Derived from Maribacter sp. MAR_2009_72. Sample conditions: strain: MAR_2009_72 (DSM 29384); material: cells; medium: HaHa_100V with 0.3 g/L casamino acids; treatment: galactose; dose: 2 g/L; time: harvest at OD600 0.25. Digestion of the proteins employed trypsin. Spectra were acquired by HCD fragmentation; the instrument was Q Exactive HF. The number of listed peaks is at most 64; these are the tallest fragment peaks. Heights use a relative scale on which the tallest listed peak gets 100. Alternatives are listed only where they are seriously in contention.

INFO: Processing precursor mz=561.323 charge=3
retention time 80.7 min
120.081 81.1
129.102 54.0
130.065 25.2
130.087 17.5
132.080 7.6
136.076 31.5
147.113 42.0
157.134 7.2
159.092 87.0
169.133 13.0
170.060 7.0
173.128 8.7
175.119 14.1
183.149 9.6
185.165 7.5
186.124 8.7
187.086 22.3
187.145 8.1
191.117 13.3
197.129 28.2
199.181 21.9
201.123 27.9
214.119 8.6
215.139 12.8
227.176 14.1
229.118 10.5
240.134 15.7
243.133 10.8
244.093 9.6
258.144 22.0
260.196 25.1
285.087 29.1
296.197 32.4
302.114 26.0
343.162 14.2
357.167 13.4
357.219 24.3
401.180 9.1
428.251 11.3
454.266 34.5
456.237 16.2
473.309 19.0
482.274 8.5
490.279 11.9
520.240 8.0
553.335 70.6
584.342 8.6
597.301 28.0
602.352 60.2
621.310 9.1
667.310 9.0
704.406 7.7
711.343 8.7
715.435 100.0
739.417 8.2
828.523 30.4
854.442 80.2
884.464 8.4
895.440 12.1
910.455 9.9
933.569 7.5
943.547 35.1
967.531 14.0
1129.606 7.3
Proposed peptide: KEPVVWDILENVLK
ID confidence: 99%
Bonds covered: 10 of 13
Assignments: 147.113 y1 +K; 260.196 y2 +L; 473.309 y4 +NV; 602.352 y5 +E; 715.435 y6 +L; 828.523 y7 +I; 943.547 y8 +D; 258.144 b2 +KE; 454.266 b4 +PV; 553.335 b5 +V; 739.417 b6 +W; 854.442 b7 +D; 967.531 b8 +I; 129.102 y1-H2O; 130.087 y1-NH3; 584.342 y5-H2O; 240.134 b2-H2O; 169.133 PV-CO internal; 186.124 NV-CO internal; 197.129 PV internal; 199.181 IL-CO internal; 201.123 DI-CO internal; 214.119 NV internal; 215.139 LE-CO internal; 227.176 IL internal; 229.118 DI internal; 243.133 LE internal; 244.093 EN internal; 296.197 PVV internal; 302.114 WD internal; 343.162 ENV internal; 401.180 VWD internal; 482.274 PVVW internal; 597.301 PVVWD internal; 159.092 imm. W